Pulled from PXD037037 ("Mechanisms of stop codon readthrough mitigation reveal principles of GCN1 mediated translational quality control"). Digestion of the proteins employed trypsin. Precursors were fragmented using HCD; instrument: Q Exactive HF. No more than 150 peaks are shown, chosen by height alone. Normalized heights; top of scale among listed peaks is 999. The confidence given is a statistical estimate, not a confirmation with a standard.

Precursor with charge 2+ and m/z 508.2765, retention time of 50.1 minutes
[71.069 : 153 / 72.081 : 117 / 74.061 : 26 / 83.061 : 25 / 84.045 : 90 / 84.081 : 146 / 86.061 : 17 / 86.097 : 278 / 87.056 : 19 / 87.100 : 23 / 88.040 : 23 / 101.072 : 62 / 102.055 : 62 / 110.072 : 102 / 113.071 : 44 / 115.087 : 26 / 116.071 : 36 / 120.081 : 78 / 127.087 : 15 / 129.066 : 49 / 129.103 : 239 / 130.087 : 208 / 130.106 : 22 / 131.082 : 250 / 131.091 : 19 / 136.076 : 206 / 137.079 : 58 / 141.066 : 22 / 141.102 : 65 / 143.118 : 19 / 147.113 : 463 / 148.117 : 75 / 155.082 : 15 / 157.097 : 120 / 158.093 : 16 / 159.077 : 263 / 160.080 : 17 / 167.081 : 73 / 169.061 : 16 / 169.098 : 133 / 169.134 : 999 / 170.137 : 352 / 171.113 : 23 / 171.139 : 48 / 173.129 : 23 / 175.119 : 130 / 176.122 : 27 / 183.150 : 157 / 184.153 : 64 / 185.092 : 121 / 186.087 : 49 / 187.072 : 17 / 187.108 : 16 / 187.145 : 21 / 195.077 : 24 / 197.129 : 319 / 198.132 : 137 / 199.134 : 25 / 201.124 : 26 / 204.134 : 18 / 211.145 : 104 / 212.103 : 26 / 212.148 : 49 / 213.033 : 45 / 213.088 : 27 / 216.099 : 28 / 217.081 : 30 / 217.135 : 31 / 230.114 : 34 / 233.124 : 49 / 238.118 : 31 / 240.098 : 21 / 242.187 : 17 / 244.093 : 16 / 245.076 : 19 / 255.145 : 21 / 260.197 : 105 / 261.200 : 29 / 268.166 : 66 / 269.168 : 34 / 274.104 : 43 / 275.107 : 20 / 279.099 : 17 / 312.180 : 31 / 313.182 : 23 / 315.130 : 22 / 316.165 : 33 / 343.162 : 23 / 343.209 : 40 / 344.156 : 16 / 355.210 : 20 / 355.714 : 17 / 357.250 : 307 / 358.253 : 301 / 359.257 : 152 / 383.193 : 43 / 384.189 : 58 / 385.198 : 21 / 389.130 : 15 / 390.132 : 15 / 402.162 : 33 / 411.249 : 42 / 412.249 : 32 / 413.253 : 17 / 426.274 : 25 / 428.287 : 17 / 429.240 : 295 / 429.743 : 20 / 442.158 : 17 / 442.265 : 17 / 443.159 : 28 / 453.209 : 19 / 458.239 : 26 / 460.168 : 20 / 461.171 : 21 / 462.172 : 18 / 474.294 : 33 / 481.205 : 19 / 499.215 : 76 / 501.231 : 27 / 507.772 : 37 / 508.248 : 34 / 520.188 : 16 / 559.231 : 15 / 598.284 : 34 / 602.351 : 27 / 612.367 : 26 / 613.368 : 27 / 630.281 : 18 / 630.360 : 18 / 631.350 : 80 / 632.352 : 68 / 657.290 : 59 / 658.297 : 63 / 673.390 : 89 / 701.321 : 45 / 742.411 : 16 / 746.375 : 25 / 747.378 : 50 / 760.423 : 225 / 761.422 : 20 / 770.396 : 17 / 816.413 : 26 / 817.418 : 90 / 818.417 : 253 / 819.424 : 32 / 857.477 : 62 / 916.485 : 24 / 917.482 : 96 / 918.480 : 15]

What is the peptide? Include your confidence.
ASPSAQDVLK
Conf.: confident

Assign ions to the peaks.
147.113 y1+, 260.197 y2+, 474.294 y4+, 602.351 y5+, 673.390 y6+, 760.423 y7+, 857.477 y8+, 429.240 y8++, 159.077 b2+, 343.162 b4+, 657.290 b7+, 129.103 y1-H2O+, 130.087 y1-NH3+, 242.187 y2-H2O+, 742.411 y7-H2O+, 141.066 b2-H2O+, 238.118 b3-H2O+, 131.082 a2+, 315.130 internal AQD, 384.189 internal PSAQ, 402.162 internal SAQD, 499.215 internal PSAQD, 598.284 internal PSAQDV, 72.081 imm(V), 84.045 imm(Q-NH3), 84.081 imm(K-NH3), 86.097 imm(L/I), 88.040 imm(D), 101.072 imm(Q), 87.100 imm(L/I) iso1, 130.106 y1-H2O+ iso1, 131.091 y1-NH3+ iso1, 148.117 y1+ iso1, 160.080 b2+ iso1, 261.200 y2+ iso1, 429.743 y8++ iso1, 761.422 y7+ iso1

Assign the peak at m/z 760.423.
The ion y7+ accounts for m/z 760.423: the last 7 residues (SAQDVLK), charge 1+.